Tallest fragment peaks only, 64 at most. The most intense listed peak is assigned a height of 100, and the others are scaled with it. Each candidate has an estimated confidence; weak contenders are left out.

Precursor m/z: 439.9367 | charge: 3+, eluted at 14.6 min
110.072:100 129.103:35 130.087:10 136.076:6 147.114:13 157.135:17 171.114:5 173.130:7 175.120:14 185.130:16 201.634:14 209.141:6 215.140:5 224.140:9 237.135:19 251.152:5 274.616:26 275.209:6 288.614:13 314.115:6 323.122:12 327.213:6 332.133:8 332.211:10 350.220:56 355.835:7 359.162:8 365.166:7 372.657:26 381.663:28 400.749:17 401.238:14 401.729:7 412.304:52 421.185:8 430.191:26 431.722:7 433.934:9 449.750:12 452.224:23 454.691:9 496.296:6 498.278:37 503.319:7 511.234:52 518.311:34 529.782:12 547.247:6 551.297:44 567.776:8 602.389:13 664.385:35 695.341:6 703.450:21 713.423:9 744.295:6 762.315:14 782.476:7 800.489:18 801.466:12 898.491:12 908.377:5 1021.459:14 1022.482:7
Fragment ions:
y1 +K: 147.114
y2 +K: 275.209
y4 +EV: 503.319
y5 +V: 602.389
y7 +PT: 800.489
y7 2+: 400.749
b2 +HV: 237.135
b3 +I: 350.220
b4 2+ +P: 224.140
b5 +A: 518.311
y1-H2O: 129.103
y1-NH3: 130.087
y7-H2O: 782.476
b3-H2O: 332.211
a2: 209.141
precursor-H2O 3+: 433.934
immonium H: 110.072
Proposed sequence: HVIPAPTVEVKK
Certainty: almost certain
Mods: none
Formula: C61H104N16O16
Calculated mass: 1316.7816 Da
Precursor mass error: +5.0 ppm
Matched intensity: 35%
Backbone bonds with an ion: 8 of 11
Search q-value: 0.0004
Measured neutral mass: 1316.788 Da
Stretches of unproven order: H1-V2, P6-T7, E9-V10
Likely also present: HGEDHSVPPHLVNYR [z=4] - y1 175.120, y3 452.224, y4 551.297, y5 664.385, b7 762.315, y7 898.491

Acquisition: Source organism: Desulfofundulus sp. TPOSR. Recorded for this sample: strain: TPOSR (DSM 110707); genome: GCF_011393055.1; material: cells; treatment: lactate (20 mM) as electron donor; time: mid-exponential phase. The protein sample was treated with trypsin for digestion. Instrument = Orbitrap Exploris 480; fragmentation = HCD.